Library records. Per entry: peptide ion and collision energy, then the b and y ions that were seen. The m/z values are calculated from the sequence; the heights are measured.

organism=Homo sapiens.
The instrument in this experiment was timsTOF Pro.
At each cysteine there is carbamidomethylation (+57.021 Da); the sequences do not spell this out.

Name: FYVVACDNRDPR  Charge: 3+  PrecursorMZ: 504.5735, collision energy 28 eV
272.17, 100 <y2>
311.14, 52 <b2>
410.21, 26 <b3>
551.76, 40 <y9^2>
580.31, 15 <b5>
601.29, 60 <y10^2>
682.82, 66 <y11^2>
932.40, 12 <y7>
1102.51, 22 <y9>

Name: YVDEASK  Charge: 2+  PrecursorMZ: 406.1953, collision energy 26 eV
234.14, 74 <y2>
263.14, 71 <b2>
305.18, 100 <y3>
434.22, 53 <y4>
507.21, 96 <b4>
549.25, 83 <y5>
648.32, 84 <y6>
665.28, 20 <b6>

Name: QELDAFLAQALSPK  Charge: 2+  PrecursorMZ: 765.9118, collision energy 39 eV
244.17, 74 <y2>
258.11, 57 <b2>
331.20, 100 <y3>
371.19, 16 <b3>
444.28, 54 <y4>
486.22, 66 <b4>
515.32, 54 <y5>
557.26, 66 <b5>
643.38, 60 <y6>
704.33, 64 <b6>
714.41, 84 <y7>
817.41, 70 <b7>
827.50, 86 <y8>
974.57, 87 <y9>
1016.50, 55 <b9>
1045.60, 34 <y10>
1087.54, 35 <b10>
1160.63, 69 <y11>
1200.63, 43 <b11>
1273.72, 72 <y12>
1402.76, 66 <y13>

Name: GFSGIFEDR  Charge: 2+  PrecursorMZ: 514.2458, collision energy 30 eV
349.15, 79 <b4>
419.19, 100 <y3>
566.26, 63 <y4>
679.34, 80 <y5>
736.36, 69 <y6>
823.39, 78 <y7>

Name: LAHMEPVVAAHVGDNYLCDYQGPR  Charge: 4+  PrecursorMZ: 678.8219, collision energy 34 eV
310.66, 32 <y5^2>
322.19, 30 <b3>
329.19, 22 <y3>
448.19, 27 <y7^2>
453.23, 17 <b4>
457.25, 26 <y4>
504.73, 27 <y8^2>
578.80, 35 <b11^2>
582.27, 64 <b5>
620.32, 32 <y5>
628.33, 31 <b12^2>
679.32, 59 <b6>
714.36, 30 <b14^2>
735.34, 27 <y6>
771.38, 51 <b15^2>
778.39, 22 <b7>
852.91, 30 <b16^2>
877.46, 14 <b8>
882.89, 22 <y15^2>
895.37, 100 <y7>
909.45, 40 <b17^2>
948.50, 29 <b9>
967.94, 23 <y17^2>
989.47, 22 <b18^2>
1008.46, 8 <y8>
1019.53, 8 <b10>
1046.98, 16 <b19^2>
1128.51, 15 <b20^2>
1156.59, 26 <b11>

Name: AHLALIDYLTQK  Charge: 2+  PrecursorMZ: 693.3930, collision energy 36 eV
209.10, 13 <b2>
322.19, 30 <b3>
376.22, 100 <y3>
393.22, 40 <b4>
489.30, 30 <y4>
506.31, 42 <b5>
619.39, 31 <b6>
652.37, 25 <y5>
734.42, 20 <b7>
767.39, 21 <y6>
880.48, 29 <y7>
897.48, 22 <b8>
993.56, 20 <y8>
1010.57, 15 <b9>
1064.60, 33 <y9>
1111.61, 16 <b10>
1177.68, 30 <y10>

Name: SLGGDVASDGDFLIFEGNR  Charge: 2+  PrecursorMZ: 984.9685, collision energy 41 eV
346.18, 36 <y3>
475.23, 36 <y4>
529.26, 64 <b6>
600.30, 46 <b7>
622.29, 100 <y5>
687.33, 25 <b8>
735.38, 36 <y6>
802.36, 48 <b9>
848.46, 36 <y7>
859.38, 48 <b10>
974.41, 26 <b11>
995.53, 38 <y8>
1110.56, 37 <y9>
1167.58, 28 <y10>